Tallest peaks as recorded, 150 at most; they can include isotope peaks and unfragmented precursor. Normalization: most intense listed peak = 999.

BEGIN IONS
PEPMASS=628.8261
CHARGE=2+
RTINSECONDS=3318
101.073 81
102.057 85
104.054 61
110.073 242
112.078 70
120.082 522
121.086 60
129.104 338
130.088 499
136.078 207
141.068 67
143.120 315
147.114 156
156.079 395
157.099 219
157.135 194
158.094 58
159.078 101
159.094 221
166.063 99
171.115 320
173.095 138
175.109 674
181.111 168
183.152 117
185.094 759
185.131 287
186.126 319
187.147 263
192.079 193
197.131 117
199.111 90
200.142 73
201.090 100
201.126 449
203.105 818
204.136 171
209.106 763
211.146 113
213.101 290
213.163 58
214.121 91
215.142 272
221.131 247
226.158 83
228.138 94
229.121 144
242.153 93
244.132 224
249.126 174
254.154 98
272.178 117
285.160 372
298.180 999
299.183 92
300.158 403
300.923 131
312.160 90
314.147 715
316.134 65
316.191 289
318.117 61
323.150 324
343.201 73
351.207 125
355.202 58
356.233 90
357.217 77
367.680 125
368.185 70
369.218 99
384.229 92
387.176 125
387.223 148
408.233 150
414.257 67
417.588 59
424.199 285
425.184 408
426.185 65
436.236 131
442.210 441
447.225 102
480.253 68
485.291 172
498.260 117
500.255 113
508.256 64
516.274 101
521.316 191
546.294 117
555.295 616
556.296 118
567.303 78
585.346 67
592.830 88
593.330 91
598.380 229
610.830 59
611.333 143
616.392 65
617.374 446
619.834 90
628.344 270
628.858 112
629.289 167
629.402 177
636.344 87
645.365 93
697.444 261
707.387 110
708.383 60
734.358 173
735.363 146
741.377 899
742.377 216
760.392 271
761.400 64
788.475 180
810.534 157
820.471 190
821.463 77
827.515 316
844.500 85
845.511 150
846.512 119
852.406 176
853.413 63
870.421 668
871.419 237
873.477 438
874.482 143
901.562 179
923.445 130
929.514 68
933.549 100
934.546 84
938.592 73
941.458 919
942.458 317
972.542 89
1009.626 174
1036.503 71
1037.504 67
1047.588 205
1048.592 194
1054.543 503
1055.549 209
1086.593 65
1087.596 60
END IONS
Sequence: TTLAEWLQTGH (prob. 99%)
Modified residues: none
Calculated mass: 1255.6197 Da
Precursor mass error: +14.3 ppm
Neutral mass: 1255.638 Da
Peptide ends: one end was not made by the enzyme
Residues the ladder does not order: none
Fragment annotation:
Imm-Q: 101.07
Imm-E: 102.06
Imm-H: 110.07
int(TG-H2O): 141.07
y1: 156.08
int(LA-CO): 157.14
int(TG): 159.08
Imm-W: 159.09
int(AE-CO): 173.10
a2: 175.11
b2-H2O: 185.09
int(LA): 185.13
int(TL-CO): 187.15
int(TL-H2O): 197.13
int(AE): 201.09
b2: 203.11
y2: 213.10
int(TL): 215.14
int(LQ): 242.15
b3-H2O: 298.18
b3-H2O isotope: 299.18
y3: 314.15
int(EW): 316.13
b3: 316.19
int(LQT): 343.20
b4-H2O: 369.22
y4-H2O: 424.20
y4-NH3: 425.18
y4-NH3 isotope: 426.19
y4: 442.21
b5-H2O: 498.26
int(LAEW): 500.26
b5: 516.27
y5: 555.30
y5 isotope: 556.30
y6: 741.38
y6 isotope: 742.38
y7-H2O: 852.41
y7-H2O isotope: 853.41
y7: 870.42
y7 isotope: 871.42
y8-H2O: 923.45
y8: 941.46
y8 isotope: 942.46
y9: 1054.54
y9 isotope: 1055.55

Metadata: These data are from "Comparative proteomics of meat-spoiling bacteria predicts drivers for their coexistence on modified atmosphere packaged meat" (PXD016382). Sample conditions: material: bacterial cells; medium: meat simulation medium; time: exponential growth phase. Digestion of the proteins employed trypsin. Spectra from Q Exactive HF-X, fragmentation method HCD.